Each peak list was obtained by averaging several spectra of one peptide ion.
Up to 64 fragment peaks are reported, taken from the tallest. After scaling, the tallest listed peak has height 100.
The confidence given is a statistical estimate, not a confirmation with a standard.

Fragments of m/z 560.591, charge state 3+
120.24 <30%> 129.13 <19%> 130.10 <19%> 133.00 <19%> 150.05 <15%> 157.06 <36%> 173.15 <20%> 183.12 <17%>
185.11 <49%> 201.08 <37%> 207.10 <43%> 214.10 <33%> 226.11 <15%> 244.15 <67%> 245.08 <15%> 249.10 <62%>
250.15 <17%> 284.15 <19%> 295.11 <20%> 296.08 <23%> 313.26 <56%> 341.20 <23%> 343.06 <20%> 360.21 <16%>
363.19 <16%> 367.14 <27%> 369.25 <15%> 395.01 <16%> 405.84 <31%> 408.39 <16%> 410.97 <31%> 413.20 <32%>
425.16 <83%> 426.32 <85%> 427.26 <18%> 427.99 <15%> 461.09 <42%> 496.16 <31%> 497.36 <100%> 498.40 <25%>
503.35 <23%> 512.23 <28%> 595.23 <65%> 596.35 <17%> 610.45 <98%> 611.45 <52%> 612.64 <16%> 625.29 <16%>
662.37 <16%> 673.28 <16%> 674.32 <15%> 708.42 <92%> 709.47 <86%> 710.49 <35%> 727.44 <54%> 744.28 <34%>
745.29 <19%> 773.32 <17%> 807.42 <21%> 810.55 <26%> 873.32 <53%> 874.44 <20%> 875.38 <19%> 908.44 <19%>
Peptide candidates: {"TM[+15.9949]PDPDAEVIALS[+79.9663]PK": "confident"}
Modified residues: oxidation on M2 and phosphorylation on S13 | Elemental formula: C69H115N16O28PS | Theoretical neutral mass: 1678.7525 Da | Explained intensity: 43% | Backbone bonds with an ion: 8 of 14 | Residues the ladder does not order: T1-M2, P3-D4, P5-D6, A11-S13, P14-K15
Explained peaks: {"y1-H2O": 129.13, "y2-H2O": 226.11, "y2": 244.15, "b2": 249.10, "y3-H3PO4": 313.26, "y4-H3PO4": 426.32, "y4-H3PO4 isotope": 427.26, "b4": 461.09, "y5-H3PO4": 497.36, "y5-H3PO4 isotope": 498.40, "y5": 595.23, "y5 isotope": 596.35, "y11^2+": 610.45, "b6": 673.28, "y6": 708.42, "b7": 744.28, "b7 isotope": 745.29, "y7": 807.42, "b8": 873.32, "b8 isotope": 874.44}

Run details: In terms of species, the sample is from Zea mays. Spectra were acquired by HCD fragmentation. Low-resolution MS/MS; allow 0.5 m/z on fragment masses.